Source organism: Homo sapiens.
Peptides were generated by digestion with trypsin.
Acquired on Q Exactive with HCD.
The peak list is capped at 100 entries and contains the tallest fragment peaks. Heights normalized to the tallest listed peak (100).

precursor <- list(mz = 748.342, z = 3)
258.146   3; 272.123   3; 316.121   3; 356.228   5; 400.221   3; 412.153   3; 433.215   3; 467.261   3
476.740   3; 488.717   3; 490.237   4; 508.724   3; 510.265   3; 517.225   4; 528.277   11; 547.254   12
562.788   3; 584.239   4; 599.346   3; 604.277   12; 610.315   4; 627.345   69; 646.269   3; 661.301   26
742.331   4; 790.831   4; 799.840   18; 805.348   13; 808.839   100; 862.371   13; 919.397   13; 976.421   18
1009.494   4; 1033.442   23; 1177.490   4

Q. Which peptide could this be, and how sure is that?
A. AAEKQVPGGGGGGGSGGGGGSGGGGSGGGR (99%)

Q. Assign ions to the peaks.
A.
- EK internal, 258.146
- b3+, 272.123
- KQV internal, 356.228
- b4+, 400.221
- y5+, 433.215
- b11++, 476.740
- y14++, 488.717
- y6+, 490.237
- b5-H2O+, 510.265
- y15++, 517.225
- b5+, 528.277
- y7+, 547.254
- a6+, 599.346
- y8+, 604.277
- b6-NH3+, 610.315
- b6+, 627.345
- y19++, 646.269
- y9+, 661.301
- parent-H2O+++, 742.331
- y24-H2O++, 799.840
- y11+, 805.348
- y24++, 808.839
- y12+, 862.371
- y13+, 919.397
- y14+, 976.421
- b12+, 1009.494
- y15+, 1033.442
- y17+, 1177.490

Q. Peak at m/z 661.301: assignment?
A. The peak at m/z 661.301 is y9+: the last 9 residues (GGGGSGGGR), charge 1+.

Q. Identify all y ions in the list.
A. y5, y6, y7, y8, y9, y11, y12, y13, y14, y15, y17, y19 and y24.